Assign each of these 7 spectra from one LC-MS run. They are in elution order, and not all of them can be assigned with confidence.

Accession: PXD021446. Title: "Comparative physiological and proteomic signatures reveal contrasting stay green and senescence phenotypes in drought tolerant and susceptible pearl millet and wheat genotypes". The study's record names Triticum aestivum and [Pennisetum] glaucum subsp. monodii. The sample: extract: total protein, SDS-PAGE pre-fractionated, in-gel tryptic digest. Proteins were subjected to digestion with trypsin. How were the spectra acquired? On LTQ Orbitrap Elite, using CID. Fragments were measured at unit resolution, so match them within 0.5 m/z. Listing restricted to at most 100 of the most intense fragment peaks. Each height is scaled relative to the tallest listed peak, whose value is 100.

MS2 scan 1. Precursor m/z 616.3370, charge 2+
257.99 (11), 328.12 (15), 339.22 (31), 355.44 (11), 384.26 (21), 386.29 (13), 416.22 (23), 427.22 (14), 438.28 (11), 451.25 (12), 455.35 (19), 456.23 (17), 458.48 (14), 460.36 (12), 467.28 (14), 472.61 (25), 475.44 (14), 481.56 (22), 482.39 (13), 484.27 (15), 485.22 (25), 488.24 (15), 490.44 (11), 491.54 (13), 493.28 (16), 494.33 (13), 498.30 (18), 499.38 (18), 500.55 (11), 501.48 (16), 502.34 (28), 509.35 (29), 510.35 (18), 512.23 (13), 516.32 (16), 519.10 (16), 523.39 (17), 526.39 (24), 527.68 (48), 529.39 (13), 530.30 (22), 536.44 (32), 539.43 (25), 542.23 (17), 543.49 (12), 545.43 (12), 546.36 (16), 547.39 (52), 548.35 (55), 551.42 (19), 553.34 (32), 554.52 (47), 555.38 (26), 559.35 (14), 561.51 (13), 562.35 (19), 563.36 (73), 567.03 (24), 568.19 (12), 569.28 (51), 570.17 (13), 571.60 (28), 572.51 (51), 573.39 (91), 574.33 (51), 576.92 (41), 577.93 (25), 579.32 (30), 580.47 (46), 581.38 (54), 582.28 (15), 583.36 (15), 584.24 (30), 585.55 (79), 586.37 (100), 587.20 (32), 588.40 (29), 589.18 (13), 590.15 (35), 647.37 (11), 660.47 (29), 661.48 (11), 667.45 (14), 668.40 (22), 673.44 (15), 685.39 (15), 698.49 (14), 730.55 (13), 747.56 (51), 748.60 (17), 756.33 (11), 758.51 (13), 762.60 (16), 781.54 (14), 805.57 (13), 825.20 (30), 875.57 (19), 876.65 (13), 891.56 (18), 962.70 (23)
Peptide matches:
- EVQQSLSK[+43.0058]AAK	favoured
- EVQQSLSKAAK[+43.0058]	outside chance
These differ only in where the modification sits.
Matched peaks for the first candidate:
547.39 y5
747.56 y7
572.51 b5
339.22 b3-H2O
660.47 y6
485.22 b4
668.40 b6-NH3
875.57 y8
748.60 y7 13C
685.39 b6
467.28 b4-H2O
667.45 b6-H2O
876.65 y8 13C
460.36 y4
661.48 y6 13C

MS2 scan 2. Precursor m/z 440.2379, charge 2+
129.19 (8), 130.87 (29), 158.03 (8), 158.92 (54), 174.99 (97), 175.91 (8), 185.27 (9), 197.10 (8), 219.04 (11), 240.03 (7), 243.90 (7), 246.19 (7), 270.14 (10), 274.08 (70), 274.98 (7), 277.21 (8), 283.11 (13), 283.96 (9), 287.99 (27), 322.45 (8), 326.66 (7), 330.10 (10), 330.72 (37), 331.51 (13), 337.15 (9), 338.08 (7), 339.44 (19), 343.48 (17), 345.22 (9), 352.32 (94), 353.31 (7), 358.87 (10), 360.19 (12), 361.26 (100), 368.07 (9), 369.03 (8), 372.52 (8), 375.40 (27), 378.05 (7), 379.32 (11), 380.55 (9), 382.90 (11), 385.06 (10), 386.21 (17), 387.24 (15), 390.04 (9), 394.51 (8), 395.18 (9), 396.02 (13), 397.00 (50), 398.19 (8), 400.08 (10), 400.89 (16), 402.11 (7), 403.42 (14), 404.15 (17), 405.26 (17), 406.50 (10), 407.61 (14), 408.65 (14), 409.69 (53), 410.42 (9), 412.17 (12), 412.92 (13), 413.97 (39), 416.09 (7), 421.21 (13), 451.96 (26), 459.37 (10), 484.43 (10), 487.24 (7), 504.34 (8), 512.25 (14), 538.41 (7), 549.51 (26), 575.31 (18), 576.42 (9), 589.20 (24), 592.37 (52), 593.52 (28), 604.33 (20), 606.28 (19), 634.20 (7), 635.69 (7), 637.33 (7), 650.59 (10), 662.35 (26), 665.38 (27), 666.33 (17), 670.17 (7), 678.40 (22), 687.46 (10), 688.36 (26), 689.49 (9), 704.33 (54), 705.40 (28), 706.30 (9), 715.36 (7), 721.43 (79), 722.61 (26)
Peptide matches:
- SAEK[+43.0058]FVR	probable
Share of listed intensity explained: 34%; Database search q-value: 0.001; Order not fixed by the main ion series: none
Matched peaks:
361.26 y5^2+
174.99 y1
721.43 y5
274.08 y2
158.92 b2
592.37 y4
397.00 y6^2+
130.87 a2
287.99 b3
722.61 y5 13C
589.20 b5-NH3
606.28 b5
421.21 y3
158.03 y1-NH3

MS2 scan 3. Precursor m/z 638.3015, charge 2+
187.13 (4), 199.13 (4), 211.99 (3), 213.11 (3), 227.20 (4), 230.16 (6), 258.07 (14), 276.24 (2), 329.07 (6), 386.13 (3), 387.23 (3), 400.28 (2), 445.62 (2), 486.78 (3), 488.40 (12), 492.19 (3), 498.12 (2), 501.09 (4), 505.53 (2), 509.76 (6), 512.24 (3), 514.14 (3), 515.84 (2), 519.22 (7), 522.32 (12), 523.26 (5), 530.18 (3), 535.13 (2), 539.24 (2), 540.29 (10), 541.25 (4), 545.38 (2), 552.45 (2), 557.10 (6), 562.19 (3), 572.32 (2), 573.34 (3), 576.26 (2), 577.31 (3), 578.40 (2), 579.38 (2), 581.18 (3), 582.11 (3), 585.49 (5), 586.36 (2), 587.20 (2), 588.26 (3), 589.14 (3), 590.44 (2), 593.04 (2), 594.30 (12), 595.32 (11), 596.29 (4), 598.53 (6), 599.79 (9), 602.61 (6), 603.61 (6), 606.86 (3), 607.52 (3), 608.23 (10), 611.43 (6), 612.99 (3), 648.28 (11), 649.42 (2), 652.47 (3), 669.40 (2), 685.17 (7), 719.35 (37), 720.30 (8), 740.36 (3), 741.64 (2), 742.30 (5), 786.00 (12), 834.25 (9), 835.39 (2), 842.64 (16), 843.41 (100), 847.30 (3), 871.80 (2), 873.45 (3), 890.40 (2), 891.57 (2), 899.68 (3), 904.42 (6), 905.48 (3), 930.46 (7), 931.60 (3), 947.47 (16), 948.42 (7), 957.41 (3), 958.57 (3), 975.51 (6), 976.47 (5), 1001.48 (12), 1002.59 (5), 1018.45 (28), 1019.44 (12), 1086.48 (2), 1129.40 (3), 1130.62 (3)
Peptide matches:
- AWAGK[+43.0058]AENEEK	probable
Share of listed intensity explained: 48%; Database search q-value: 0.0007; Order not fixed by the main ion series: A1-W2, N8-E9
Matched peaks:
843.41 a8
719.35 y6
1018.45 y9
947.47 y8
258.07 b2
1019.44 y9 13C
1001.48 y9-NH3
648.28 y5
540.29 b5-NH3
720.30 y6 13C
948.42 y8 13C
519.22 y4
329.07 b3
230.16 a2
1002.59 y9-NH3 13C
541.25 b5-NH3 13C
1129.40 b10
740.36 b7-NH3
386.13 b4
539.24 b5-H2O
276.24 y2
890.40 y7
649.42 y5 13C

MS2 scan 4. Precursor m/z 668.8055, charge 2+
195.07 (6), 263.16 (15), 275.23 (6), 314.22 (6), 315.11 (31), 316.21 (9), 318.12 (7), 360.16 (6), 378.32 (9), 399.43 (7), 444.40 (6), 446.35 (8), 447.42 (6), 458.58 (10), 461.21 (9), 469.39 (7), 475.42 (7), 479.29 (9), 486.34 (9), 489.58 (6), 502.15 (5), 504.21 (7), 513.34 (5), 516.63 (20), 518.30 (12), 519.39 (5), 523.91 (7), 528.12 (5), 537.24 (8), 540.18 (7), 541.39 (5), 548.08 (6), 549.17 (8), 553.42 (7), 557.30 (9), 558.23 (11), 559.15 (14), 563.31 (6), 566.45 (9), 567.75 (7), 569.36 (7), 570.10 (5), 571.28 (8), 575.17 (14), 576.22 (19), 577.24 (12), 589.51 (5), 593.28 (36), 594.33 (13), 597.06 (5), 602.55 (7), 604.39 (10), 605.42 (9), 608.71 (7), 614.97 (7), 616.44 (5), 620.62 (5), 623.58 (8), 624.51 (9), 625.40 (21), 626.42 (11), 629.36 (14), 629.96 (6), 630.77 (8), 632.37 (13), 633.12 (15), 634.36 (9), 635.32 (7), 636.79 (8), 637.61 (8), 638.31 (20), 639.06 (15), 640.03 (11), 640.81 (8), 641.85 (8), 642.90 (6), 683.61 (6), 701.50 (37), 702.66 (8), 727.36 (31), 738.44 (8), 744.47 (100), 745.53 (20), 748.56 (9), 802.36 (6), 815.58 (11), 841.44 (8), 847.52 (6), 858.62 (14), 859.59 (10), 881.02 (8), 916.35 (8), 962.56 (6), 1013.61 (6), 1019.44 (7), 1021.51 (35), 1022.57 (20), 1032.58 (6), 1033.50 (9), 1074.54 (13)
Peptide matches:
- FDDTNPEAEK[+43.0058]K	probable
Share of listed intensity explained: 32%; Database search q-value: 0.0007; Order not fixed by the main ion series: F1-D2, P6-E7, A8-E9, K10-K11
Matched peaks:
744.47 y6
593.28 b5
727.36 y6-NH3
745.53 y6 13C
576.22 b5-NH3
263.16 b2
575.17 b5-H2O
629.36 y5-H2O
858.62 y7
594.33 b5 13C
1074.54 y9
518.30 y4
461.21 b4-H2O
479.29 b4
378.32 b3
841.44 y7-NH3
1019.44 b9
802.36 b7-NH3
360.16 b3-H2O
519.39 y4 13C

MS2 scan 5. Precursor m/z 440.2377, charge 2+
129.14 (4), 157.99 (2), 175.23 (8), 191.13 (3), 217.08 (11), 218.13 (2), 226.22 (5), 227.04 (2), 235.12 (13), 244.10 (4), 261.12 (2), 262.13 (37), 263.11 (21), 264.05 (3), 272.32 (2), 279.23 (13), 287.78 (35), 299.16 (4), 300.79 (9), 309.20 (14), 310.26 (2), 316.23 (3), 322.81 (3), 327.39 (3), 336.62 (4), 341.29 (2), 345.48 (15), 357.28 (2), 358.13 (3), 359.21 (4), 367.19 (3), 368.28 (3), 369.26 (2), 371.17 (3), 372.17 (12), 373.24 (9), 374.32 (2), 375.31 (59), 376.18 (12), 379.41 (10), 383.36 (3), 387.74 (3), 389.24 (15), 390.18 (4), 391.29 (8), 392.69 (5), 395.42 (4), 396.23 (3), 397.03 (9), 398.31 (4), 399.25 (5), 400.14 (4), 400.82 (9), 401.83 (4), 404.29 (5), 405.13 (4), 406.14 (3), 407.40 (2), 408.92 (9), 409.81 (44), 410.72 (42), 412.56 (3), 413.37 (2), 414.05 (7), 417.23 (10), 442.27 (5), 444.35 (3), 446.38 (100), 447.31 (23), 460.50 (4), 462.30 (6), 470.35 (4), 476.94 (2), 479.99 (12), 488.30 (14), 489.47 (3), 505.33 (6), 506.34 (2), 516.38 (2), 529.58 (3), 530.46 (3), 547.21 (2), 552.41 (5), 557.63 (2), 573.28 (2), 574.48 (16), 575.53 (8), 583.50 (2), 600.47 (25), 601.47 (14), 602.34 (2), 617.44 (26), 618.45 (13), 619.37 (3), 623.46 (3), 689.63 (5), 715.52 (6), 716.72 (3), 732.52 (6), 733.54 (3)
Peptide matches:
- FDK[+43.0058]ALSR	probable
Share of listed intensity explained: 43%; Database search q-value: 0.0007; Order not fixed by the main ion series: none
Matched peaks:
446.38 y4
375.31 y3
262.13 y2
617.44 y5
600.47 b5-H2O or y5-NH3
447.31 y4 13C
263.11 b2
488.30 b4-NH3
309.20 y5^2+
235.12 a2
376.18 y3 13C
417.23 b3-NH3
175.23 y1
732.52 y6
505.33 b4
489.47 b4-NH3 13C
733.54 y6 13C
506.34 b4 13C
357.28 y3-H2O

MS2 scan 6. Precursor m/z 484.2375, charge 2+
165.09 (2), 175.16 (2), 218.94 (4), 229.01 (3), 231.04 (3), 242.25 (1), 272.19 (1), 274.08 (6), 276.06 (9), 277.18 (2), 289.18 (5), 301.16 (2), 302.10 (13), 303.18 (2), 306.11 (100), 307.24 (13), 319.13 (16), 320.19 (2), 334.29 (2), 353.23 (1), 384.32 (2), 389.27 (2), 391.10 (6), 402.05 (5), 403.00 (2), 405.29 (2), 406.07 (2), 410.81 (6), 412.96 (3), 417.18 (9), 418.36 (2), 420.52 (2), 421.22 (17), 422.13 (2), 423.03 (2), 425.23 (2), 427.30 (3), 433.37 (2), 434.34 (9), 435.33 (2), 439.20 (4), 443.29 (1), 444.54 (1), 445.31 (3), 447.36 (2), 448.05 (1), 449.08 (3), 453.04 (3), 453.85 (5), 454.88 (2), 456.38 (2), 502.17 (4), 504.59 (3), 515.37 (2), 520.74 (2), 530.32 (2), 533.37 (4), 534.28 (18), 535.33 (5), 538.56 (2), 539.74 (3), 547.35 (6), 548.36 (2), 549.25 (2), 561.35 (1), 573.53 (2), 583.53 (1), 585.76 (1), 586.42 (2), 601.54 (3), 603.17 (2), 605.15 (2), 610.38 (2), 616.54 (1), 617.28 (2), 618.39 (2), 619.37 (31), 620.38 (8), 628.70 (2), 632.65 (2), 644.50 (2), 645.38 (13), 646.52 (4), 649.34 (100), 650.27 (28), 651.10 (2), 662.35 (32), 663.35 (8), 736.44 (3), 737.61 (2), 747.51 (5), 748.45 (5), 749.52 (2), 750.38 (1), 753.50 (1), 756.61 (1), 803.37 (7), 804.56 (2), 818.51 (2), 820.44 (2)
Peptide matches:
- FK[+43.0058]DIDMR	probable
Share of listed intensity explained: 63%; Order not fixed by the main ion series: none
Matched peaks:
649.34 y5
306.11 y2
662.35 b5
650.27 y5 13C
534.28 y4
421.22 y3
319.13 b2
645.38 b5-NH3
302.10 b2-NH3
417.18 b3-NH3
434.34 b3
663.35 b5 13C
803.37 y6-NH3
547.35 b4
289.18 y2-NH3
535.33 y4 13C
646.52 b5-NH3 13C
175.16 y1
820.44 y6
422.13 y3 13C
804.56 y6-NH3 13C
548.36 b4 13C
418.36 b3-NH3 13C
435.33 b3 13C

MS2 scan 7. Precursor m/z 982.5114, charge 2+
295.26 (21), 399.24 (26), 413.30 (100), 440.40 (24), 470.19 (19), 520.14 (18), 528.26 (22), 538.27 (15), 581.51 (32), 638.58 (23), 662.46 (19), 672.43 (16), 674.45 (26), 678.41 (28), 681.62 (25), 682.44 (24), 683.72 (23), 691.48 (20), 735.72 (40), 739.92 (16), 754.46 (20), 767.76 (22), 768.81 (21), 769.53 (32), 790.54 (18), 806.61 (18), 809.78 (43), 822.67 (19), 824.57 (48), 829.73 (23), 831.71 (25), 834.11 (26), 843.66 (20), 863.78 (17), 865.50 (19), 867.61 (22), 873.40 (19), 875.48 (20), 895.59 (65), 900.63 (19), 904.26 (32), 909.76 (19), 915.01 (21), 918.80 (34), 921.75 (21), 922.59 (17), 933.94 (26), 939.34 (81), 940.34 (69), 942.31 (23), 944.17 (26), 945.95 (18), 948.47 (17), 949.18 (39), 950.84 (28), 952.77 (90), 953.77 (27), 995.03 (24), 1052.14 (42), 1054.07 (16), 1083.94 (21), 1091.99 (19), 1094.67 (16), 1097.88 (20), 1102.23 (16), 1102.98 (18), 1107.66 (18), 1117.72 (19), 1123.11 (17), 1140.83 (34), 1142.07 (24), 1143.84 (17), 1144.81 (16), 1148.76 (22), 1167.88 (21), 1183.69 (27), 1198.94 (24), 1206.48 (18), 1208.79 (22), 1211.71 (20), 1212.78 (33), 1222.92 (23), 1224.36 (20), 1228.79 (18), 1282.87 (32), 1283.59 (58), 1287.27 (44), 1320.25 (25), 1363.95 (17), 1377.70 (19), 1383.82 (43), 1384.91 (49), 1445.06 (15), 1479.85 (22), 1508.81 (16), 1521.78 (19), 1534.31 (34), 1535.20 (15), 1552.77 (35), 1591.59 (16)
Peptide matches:
- [+43.0058]-LKSVAEANAAAAAATPAPPAE	outside chance
Matched peaks:
413.30 y4
895.59 y10
824.57 y9
1383.82 b15
1140.83 b12
581.51 y6
1282.87 b14
682.44 y7
1211.71 b13